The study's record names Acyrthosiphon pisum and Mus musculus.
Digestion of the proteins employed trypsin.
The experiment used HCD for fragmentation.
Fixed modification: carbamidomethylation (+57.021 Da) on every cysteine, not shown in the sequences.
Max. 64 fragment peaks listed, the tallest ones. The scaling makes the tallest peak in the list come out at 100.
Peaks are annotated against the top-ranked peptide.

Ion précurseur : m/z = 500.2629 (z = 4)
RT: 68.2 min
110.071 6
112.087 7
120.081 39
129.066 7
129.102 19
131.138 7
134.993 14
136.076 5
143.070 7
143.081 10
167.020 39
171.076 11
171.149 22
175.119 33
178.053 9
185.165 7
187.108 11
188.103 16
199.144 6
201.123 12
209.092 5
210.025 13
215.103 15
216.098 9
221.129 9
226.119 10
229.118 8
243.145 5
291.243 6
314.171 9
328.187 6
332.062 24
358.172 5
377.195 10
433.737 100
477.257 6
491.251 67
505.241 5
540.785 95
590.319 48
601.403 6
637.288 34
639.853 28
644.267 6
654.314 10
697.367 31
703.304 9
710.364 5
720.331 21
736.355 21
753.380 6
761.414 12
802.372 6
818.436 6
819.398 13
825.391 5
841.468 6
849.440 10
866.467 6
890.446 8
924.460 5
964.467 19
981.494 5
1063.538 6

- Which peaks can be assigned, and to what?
  y1 at 175.119; y4 at 654.314; y5 at 753.380; y5²⁺ at 377.195; y6 at 866.467; y6²⁺ at 433.737; y7 at 981.494; y7²⁺ at 491.251; y8²⁺ at 540.785; y9²⁺ at 590.319; y10²⁺ at 639.853; y11²⁺ at 697.367; y12²⁺ at 761.414; y13²⁺ at 818.436; b2 at 216.098; b6 at 720.331; b7 at 819.398; y3-NH3 at 477.257; y4-NH3 at 637.288; y5-NH3 at 736.355; y6-NH3 at 849.440; y7-NH3 at 964.467; y8-NH3 at 1063.538; b6-NH3 at 703.304; b7-NH3 at 802.372; a2 at 188.103; int VV-CO at 171.149; int DV-CO at 187.108; int VV at 199.144; int DL-CO at 201.123; int DV at 215.103; int DL at 229.118; int NK at 243.145; int DVV at 314.171; int VDL at 328.187; int NKD at 358.172; int FNKD at 505.241; immonium R-NH3 at 112.087; immonium F at 120.081; immonium Y at 136.076

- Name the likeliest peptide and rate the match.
  NTFNKDVVVDLVCYRR
Confidence in the match: high

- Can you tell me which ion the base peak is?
  What appears at m/z 433.737 is y6²⁺, namely the last 6 residues (LVCYRR), charge 2+.

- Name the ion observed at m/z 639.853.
  The peak at m/z 639.853 belongs to y10²⁺, i.e. the last 10 residues (VVVDLVCYRR), charge 2+.

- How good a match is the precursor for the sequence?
  Theoretical m/z = 500.2611, thus error = +3.6 ppm.